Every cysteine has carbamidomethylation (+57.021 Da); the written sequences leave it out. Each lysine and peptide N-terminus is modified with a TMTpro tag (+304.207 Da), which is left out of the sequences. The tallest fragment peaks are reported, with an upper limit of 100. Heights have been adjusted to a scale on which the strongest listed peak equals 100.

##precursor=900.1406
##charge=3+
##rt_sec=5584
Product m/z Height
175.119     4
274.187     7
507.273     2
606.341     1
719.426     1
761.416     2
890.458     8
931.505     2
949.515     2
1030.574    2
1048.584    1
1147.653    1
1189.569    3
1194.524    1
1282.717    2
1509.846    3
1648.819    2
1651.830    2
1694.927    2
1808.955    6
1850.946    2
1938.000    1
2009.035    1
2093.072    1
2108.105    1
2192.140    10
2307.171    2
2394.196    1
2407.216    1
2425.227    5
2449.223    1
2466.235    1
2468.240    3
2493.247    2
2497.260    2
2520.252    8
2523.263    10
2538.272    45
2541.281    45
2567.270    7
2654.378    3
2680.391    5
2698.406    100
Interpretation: unassigned

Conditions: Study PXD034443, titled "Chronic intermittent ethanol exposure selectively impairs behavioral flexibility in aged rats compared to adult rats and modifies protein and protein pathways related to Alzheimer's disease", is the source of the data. Species of origin: Rattus norvegicus. Sample conditions: material: hippocampus; time: aged (70 weeks old at start); tmt mix: ethanol gavage and water gavage rats; fraction: 19. Cleaved with trypsin. Which instrument? Q Exactive HF.